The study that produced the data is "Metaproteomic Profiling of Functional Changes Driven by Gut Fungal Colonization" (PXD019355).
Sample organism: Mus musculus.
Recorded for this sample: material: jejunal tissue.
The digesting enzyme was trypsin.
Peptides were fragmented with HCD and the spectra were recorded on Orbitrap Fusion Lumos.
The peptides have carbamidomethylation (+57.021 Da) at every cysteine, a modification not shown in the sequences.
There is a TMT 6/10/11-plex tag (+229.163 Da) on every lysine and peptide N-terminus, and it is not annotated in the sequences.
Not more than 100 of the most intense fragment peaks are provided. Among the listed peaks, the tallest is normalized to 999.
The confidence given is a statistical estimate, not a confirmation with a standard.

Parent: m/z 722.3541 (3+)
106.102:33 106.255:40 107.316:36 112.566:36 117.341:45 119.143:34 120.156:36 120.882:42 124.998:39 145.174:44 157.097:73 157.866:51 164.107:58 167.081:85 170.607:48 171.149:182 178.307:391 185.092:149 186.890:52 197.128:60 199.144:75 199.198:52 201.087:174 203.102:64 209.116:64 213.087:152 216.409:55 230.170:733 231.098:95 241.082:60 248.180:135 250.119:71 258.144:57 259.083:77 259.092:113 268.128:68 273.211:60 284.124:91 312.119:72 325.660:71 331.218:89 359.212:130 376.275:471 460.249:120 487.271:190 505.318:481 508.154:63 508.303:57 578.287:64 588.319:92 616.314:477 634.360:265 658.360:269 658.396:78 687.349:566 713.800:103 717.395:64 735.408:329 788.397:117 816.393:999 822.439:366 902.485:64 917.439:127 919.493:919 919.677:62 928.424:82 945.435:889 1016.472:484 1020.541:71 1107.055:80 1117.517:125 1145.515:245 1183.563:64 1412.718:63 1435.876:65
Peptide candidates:
  EQEAEEAETPSTEEK, probability 99%
Modifications: only the fixed ones
Elemental formula: C84[13C]8H147N19[15N]2O38
Precursor mass error: -0.9 ppm
Share of listed intensity explained: 74%
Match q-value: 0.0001
Source protein: m7GpppX diphosphatase (Dcps, Q9DAR7)
Residues: 13-27
Taxon: Mus musculus
Measured neutral mass: 2164.040 Da
Fragment annotation: 157.097 = int PS-CO | 167.081 = int PS-H2O | 185.092 = int PS | 201.087 = int EA | 203.102 = int ET-CO | 213.087 = int ET-H2O | 230.170 = intact tag | 231.098 = int ET | 241.082 = int EE-H2O | 259.092 = int EE | 331.218 = a1 | 359.212 = b1 | 376.275 = y1 | 460.249 = y6 2+ | 487.271 = b2 | 505.318 = y2 | 588.319 = a3 | 616.314 = b3 | 634.360 = y3 | 687.349 = b4 | 717.395 = y4-H2O | 735.408 = y4 | 788.397 = a5 | 816.393 = b5 | 822.439 = y5 | 917.439 = a6 | 919.493 = y6 | 945.435 = b6 | 1016.472 = b7 | 1020.541 = y7 | 1117.517 = a8 | 1145.515 = b8